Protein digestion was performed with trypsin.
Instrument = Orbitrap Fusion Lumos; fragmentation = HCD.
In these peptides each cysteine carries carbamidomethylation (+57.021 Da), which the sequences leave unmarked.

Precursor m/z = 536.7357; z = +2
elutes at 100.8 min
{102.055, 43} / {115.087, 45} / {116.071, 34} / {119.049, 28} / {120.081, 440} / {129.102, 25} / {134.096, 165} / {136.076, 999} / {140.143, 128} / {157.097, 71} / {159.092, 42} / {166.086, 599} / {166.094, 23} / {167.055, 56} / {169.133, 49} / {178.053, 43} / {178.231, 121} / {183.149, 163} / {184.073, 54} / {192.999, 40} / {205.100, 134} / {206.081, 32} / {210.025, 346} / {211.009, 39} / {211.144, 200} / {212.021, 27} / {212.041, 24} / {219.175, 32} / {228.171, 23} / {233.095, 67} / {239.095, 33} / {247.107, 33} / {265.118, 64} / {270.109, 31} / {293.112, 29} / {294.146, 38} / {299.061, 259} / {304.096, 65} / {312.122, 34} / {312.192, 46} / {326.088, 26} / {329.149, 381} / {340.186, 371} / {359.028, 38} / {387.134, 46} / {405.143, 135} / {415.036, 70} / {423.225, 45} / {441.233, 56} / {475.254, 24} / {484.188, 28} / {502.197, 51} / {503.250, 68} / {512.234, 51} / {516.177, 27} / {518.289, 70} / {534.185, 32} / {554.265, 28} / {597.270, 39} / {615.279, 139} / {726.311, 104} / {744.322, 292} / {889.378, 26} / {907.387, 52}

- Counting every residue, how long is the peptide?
  Residues: 9.

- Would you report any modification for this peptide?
  No.

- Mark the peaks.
  Imm-E at 102.055 | Imm-F at 120.081 | Imm-Y at 136.076 | y1 at 166.086 | internal-PL-CO at 183.149 | a2 at 205.100 | internal-PL at 211.144 | b2 at 233.095 | internal-EY-CO at 265.118 | internal-GDP at 270.109 | internal-EY at 293.112 | internal-MGD at 304.096 | y2 at 329.149 | internal-PLE at 340.186 | b4-H2O at 387.134 | b4 at 405.143 | b5-H2O at 484.188 | b5 at 502.197 | internal-PLEY at 503.250 | b6-H2O at 597.270 | b6 at 615.279 | b7-H2O at 726.311 | b7 at 744.322 | b8-H2O at 889.378 | b8 at 907.387

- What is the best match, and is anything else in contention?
  TMGDPLEYF (0.99)

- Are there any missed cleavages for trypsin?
  None were missed.

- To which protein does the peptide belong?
  Cystatin-A2 (CGI_10018666, K1RFZ1, Magallana gigas), residues 115 to 123.